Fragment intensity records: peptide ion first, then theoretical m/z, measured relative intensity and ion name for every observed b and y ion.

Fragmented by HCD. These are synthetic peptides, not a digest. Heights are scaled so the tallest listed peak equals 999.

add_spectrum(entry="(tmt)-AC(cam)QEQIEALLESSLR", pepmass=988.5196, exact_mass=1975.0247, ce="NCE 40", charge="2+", msms=[(175.1190, 999, "y1"), (288.2030, 130, "y2"), (301.2073, 889, "b1"), (375.2350, 110, "y3"), (409.2425, 30, "y7++"), (461.2380, 470, "b2"), (462.2671, 629, "y4"), (589.2966, 330, "b3"), (704.3937, 130, "y6"), (718.3391, 519, "b4"), (817.4778, 90, "y7"), (846.3977, 829, "b5"), (888.5149, 300, "y8"), (959.4818, 200, "b6"), (1017.5575, 130, "y9"), (1088.5244, 270, "b7"), (1130.6416, 90, "y10"), (1159.5615, 200, "b8"), (1258.7002, 30, "y11"), (1272.6455, 70, "b9"), (1387.7427, 90, "y12")])

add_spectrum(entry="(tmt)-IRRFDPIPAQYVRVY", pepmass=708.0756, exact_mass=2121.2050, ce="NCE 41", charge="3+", msms=[(182.0812, 40, "y1"), (250.1813, 20, "b2++"), (281.1496, 10, "y2"), (328.2319, 120, "b3++"), (343.2543, 50, "b1"), (401.7661, 200, "b4++"), (437.2507, 40, "y3"), (459.2796, 999, "b5++"), (507.8059, 20, "b6++"), (536.3191, 30, "y4"), (564.3480, 20, "b7++"), (648.3929, 40, "b9++"), (655.4565, 10, "b3"), (699.3824, 40, "y5"), (712.4222, 50, "b10++"), (802.5249, 10, "b4"), (827.4410, 20, "y6"), (898.4781, 30, "y7"), (917.5519, 20, "b5"), (995.5309, 130, "y8"), (1205.6677, 230, "y10")])

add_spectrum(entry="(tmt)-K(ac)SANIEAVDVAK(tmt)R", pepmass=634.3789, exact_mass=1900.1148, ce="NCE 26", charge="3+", msms=[(175.1190, 130, "y1"), (302.2106, 40, "y3++"), (336.6975, 20, "b4++"), (351.7448, 999, "y4++"), (393.2396, 80, "b5++"), (400.2757, 130, "b1"), (409.2583, 30, "y5++"), (457.7609, 100, "b6++"), (487.3078, 30, "b2"), (493.2794, 80, "b7++"), (494.3111, 260, "y7++"), (542.8137, 30, "b8++"), (558.8323, 30, "y8++"), (615.3744, 50, "y9++"), (672.3878, 110, "b4"), (702.4824, 30, "y4"), (707.9144, 40, "y11++"), (751.4304, 120, "y12++"), (785.4719, 40, "b5"), (817.5093, 30, "y5"), (864.0088, 90, "b12++"), (914.5145, 80, "b6"), (985.5516, 30, "b7"), (987.6149, 20, "y7"), (1199.6470, 130, "b9")])

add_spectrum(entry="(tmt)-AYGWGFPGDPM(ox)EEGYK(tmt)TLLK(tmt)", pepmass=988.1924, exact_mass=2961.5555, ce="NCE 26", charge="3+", msms=[(301.2073, 60, "b1"), (376.2757, 80, "y1"), (464.2707, 60, "b2"), (489.3598, 40, "y2"), (521.2921, 30, "b3"), (602.4438, 30, "y3"), (612.4100, 20, "y6++"), (640.9208, 130, "y7++"), (703.4915, 30, "y4"), (705.4421, 50, "y8++"), (707.3714, 80, "b4"), (764.3929, 40, "b5"), (892.0074, 999, "y11++"), (911.4613, 190, "b6"), (1026.5580, 150, "y14++"), (1100.0922, 20, "y15++"), (1128.6029, 50, "y16++"), (1180.5625, 430, "b9"), (1294.1508, 20, "b19++")])

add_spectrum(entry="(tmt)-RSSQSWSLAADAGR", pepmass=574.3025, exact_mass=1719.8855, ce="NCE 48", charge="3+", msms=[(175.1190, 589, "y1"), (193.6393, 70, "b1++"), (232.1404, 70, "y2"), (237.1553, 30, "b2++"), (280.6713, 50, "b3++"), (303.1775, 999, "y3"), (344.7006, 60, "b4++"), (386.2713, 70, "b1"), (388.2166, 110, "b5++"), (418.2045, 110, "y4"), (473.3033, 20, "b2"), (481.2563, 80, "b6++"), (489.2416, 120, "y5"), (524.7723, 170, "b7++"), (560.2787, 170, "y6"), (581.3143, 50, "b8++"), (616.8329, 20, "b9++"), (673.3628, 80, "y7"), (688.3940, 60, "b4"), (709.8649, 20, "b11++"), (760.3948, 130, "y8"), (775.4260, 80, "b5"), (946.4741, 20, "y9"), (1048.5374, 20, "b7")])

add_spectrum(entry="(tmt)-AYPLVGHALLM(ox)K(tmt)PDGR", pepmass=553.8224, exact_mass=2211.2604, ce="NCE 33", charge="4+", msms=[(175.1190, 50, "y1"), (232.1404, 999, "y2"), (301.2073, 75, "b1"), (401.2426, 50, "y5++"), (444.2201, 75, "y4"), (461.5974, 500, "y10+++"), (464.2707, 899, "b2"), (474.7603, 100, "y6++"), (480.6045, 300, "y11+++"), (484.2818, 575, "b7++"), (513.6273, 150, "y12+++"), (519.8004, 599, "b8++"), (531.3024, 300, "y7++"), (561.3234, 75, "b3"), (576.3423, 250, "b9++"), (583.6730, 50, "y14+++"), (587.8444, 624, "y8++"), (590.3564, 125, "b12+++"), (623.3630, 824, "y9++"), (632.8844, 100, "b10++"), (638.0274, 25, "y15+++"), (661.0497, 275, "b14+++"), (674.4075, 824, "b4"), (691.8924, 200, "y10++"), (720.4031, 524, "y11++"), (769.9374, 175, "y12++"), (773.4759, 275, "b5"), (830.4974, 500, "b6")])

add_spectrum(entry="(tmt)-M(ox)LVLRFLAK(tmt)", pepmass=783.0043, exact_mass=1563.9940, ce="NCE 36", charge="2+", msms=[(376.2757, 999, "y1"), (377.2056, 130, "b1"), (447.3128, 360, "y2"), (488.8289, 110, "y6++"), (490.2897, 110, "b2"), (560.3969, 310, "y3"), (589.3581, 150, "b3"), (594.9052, 250, "y8++"), (702.4421, 150, "b4"), (707.4653, 679, "y4"), (863.5665, 90, "y5"), (976.6505, 220, "y6"), (1075.7189, 200, "y7"), (1188.8030, 290, "y8"), (1189.7329, 160, "b8")])

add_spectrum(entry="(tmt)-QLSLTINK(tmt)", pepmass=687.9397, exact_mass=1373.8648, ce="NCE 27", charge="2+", msms=[(358.2288, 999, "b1"), (376.2757, 290, "y1"), (471.3128, 559, "b2"), (490.3187, 509, "y2"), (558.3448, 340, "b3"), (603.4027, 260, "y3"), (671.4290, 380, "b4"), (704.4504, 519, "y4"), (772.4766, 280, "b5"), (817.5345, 240, "y5"), (885.5607, 140, "b6"), (904.5665, 529, "y6"), (999.6036, 100, "b7"), (1017.6506, 509, "y7")])

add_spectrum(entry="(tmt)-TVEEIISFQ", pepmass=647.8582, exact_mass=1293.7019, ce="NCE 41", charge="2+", msms=[(147.0764, 340, "y1"), (294.1448, 80, "y2"), (331.2179, 80, "b1"), (430.2863, 100, "b2"), (559.3289, 240, "b3"), (688.3715, 999, "b4"), (801.4556, 420, "b5"), (914.5396, 90, "b6"), (1001.5717, 30, "b7")])